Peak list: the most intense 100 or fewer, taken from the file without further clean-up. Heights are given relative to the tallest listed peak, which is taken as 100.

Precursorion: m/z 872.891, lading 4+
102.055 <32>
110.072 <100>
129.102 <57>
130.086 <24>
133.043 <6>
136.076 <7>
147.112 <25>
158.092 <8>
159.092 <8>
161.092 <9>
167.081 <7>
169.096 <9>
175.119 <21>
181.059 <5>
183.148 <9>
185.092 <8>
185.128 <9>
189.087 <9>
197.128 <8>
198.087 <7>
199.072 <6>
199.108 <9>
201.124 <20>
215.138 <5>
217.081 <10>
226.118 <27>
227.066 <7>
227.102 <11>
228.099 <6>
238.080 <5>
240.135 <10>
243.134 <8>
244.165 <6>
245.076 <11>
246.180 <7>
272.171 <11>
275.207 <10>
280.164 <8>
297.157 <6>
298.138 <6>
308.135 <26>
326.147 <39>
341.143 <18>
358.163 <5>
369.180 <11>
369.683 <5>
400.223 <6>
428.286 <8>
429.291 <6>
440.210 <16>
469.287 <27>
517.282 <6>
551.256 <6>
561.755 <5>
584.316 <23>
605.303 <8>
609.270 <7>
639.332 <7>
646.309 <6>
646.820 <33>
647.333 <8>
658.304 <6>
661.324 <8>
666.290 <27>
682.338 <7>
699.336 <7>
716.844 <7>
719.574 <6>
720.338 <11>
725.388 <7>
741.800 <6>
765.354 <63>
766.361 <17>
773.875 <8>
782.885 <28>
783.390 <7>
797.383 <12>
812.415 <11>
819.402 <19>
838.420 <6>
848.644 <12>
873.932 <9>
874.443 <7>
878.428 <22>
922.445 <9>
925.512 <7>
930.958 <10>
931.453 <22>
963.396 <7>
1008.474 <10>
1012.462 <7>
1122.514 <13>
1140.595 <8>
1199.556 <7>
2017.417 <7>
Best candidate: TSHPQDVIEDLS(ph)QNS(ph)ITGEHSQLLDDGHKK
Estimated probability: 0.80
Alternative assignments: TSHPQDVIEDLS(ph)QNSIT(ph)GEHSQLLDDGHKK 0.15
Positional isomers that this scan does not fully resolve.
Source protein: Solute carrier family 12 member 6 (SLC12A6, Q9UHW9)
Identified fragments under the best match: imm E 102.06 | imm H 110.07 | y1-H2O 129.10 | y1-NH3 130.09 | y1 147.11 | a2 161.09 | b2 189.09 | int IT-H2O 197.13 | int IT 215.14 | int ED-CO 217.08 | int PQ 226.12 | int ED-H2O 227.07 | int IE 243.13 | int ED 245.08 | y2 275.21 | b3-H2O 308.14 | b3 326.15 | int PQD 341.14 | int PQDV 440.21 | y4 469.29 | b5 551.26 | b10++ 561.76 | y5 584.32 | y11++ 639.33 | b6 666.29 | int PQDVIE 682.34 | y6 699.34 | b13-H3PO4++ 716.84 | b7 765.35 | b7 isotope 766.36 | b14-H3PO4++ 773.88 | y14++ 782.89 | y14++ isotope 783.39 | y7 812.42 | b8 878.43 | y8 925.51 | y17-H3PO4++ 930.96 | y17-H3PO4++ isotope 931.45 | b10 1122.51 | y10 1140.60

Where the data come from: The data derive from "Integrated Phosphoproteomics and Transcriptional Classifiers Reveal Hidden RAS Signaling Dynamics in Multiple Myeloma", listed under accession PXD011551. The sample material stems from Homo sapiens. Sample conditions: health: multiple myeloma; strain: MM.1S; extract: phosphopeptide enrichment (Fe3+-IMAC). Digestion protease: trypsin. The instrument was Q Exactive Plus, and the fragmentation method was HCD.